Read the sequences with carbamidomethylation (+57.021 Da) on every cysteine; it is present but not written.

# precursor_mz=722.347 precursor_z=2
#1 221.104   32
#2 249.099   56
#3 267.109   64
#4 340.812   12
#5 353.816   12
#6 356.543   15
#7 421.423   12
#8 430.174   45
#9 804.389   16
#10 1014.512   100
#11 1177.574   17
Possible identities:
1) EHYPLSNEEAVR (prob. 0.90)
PTMs: none | Calculated mass: 1442.6790 Da | Intensity explained: 78% | Protein match: Serine/threonine-protein kinase StkP (stkP, Q04J43) | Organism: Streptococcus pneumoniae | Neutral mass: 1442.679 Da
Annotation: 249.099 [b2-H2O], 267.109 [b2], 430.174 [b3], 804.389 [y7], 1014.512 [y9], 1177.574 [y10]

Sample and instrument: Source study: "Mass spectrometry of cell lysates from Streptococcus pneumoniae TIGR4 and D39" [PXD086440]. Species in the dataset: Streptococcus pneumoniae TIGR4 and Streptococcus pneumoniae D39. Enzyme: trypsin. Measured on Q Exactive HF.